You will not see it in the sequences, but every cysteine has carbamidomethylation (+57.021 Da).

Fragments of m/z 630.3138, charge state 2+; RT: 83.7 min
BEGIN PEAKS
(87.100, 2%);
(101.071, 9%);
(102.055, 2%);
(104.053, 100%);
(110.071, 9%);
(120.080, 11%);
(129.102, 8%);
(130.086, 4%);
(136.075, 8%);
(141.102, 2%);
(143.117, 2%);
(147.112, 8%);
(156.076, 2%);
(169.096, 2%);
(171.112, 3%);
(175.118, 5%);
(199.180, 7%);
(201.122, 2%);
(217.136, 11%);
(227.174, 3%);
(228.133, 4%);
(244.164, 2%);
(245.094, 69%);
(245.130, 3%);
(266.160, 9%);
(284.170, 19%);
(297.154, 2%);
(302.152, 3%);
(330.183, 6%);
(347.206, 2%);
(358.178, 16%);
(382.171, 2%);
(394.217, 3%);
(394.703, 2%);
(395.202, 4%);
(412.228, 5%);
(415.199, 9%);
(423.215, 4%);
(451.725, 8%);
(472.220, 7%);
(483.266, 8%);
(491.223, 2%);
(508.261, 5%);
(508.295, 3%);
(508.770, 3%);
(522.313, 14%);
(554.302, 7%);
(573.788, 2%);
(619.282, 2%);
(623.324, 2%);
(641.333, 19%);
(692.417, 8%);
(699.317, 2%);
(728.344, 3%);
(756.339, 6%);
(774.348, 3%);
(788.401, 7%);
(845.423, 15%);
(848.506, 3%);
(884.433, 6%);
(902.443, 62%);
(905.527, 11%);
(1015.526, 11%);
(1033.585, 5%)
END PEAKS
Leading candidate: (ac)-AMLGGFSAAQHK
Match confidence: secure
Also possible: none in contention
PTMs: acetylation on the N-terminus | Elemental formula: C55H86N16O16S | Monoisotopic mass: 1258.6128 Da | Mass error: +0.2 ppm | Explained intensity: 81% | Backbone bonds with an ion: 11 of 11 | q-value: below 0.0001 | Organism: Sparus aurata
Assigned peaks: 147.112 y1, 284.170 y2, 412.228 y3, 483.266 y4, 554.302 y5, 641.333 y6, 788.401 y7, 394.703 y7²⁺, 845.423 y8, 423.215 y8²⁺, 902.443 y9, 451.725 y9²⁺, 1015.526 y10, 573.788 y11²⁺, 245.094 b2, 358.178 b3, 415.199 b4, 472.220 b5, 619.282 b6, 129.102 y1-H2O, 130.086 y1-NH3, 266.160 y2-H2O, 394.217 y3-H2O, 395.202 y3-NH3, 623.324 y6-H2O, 884.433 y9-H2O, 330.183 a3, 143.117 int(LG-CO), 171.112 int(LG), 217.136 int(ML-CO), 228.133 int(LGG), 245.130 int(ML), 302.152 int(MLG), 101.071 imm Q, 104.053 imm M, 110.071 imm H, 120.080 imm F

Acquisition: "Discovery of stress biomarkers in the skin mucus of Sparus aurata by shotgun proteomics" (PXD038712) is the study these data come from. Sample: Sparus aurata. Experimental condition: material: skin mucus; treatment: hypoxia. For digestion, trypsin was used. Data were collected on Q Exactive.